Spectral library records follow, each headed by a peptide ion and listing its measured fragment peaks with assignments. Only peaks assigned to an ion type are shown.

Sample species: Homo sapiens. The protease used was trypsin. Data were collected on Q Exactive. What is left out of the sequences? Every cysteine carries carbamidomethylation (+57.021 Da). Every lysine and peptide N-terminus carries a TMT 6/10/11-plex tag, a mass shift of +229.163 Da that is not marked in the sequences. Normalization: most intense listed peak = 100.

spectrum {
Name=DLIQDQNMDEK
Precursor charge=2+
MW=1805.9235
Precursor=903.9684
idx|MZ|int %|Annotation
1|230.170|95.0|tag ion
2|244.093|4.3|int. QD
3|345.197|100.0|b_1
4|376.275|30.1|y_1
5|430.286|33.4|a_2
6|458.281|70.8|b_2
7|487.308|6.7|y_2-H2O
8|505.318|39.5|y_2
9|543.371|14.1|a_3
10|571.365|33.8|b_3
11|620.344|12.0|y_3
12|699.424|13.1|b_4
13|751.386|8.8|y_4
14|814.449|31.1|b_5
15|865.430|6.7|y_5
16|942.512|4.6|b_6
17|975.475|3.9|y_6-H2O
18|976.458|7.3|y_6-NH3
19|993.485|9.3|y_6
20|1056.553|7.2|b_7
21|1108.513|8.8|y_7
22|1219.549|3.9|y_8-NH3
23|1236.568|5.4|y_8
24|1302.623|5.9|b_9
}
ID confidence: 0.99

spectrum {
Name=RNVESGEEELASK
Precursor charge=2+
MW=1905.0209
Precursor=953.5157
idx|MZ|int %|Annotation
1|230.170|100.0|tag ion
2|376.274|25.2|y_1
3|386.271|14.3|b_1
4|463.306|27.1|y_2
5|483.288|10.6|b_2-NH3
6|500.314|6.9|b_2
7|534.344|17.4|y_3
8|647.429|12.2|y_4
9|700.429|6.3|a_4
10|711.400|7.9|b_4-NH3
11|728.422|20.8|b_4
12|776.471|9.0|y_5
13|798.428|5.8|b_5-NH3
14|944.511|6.3|parent-H2O++
15|945.002|23.2|parent-NH3++
16|984.490|8.2|b_7-NH3
17|1001.520|9.2|b_7
18|1102.566|8.8|a_8
19|1130.557|6.0|b_8
20|1178.604|8.4|y_9
21|1231.611|5.5|a_9
22|1242.573|11.6|b_9-NH3
23|1259.598|5.4|b_9
}
ID confidence: 0.99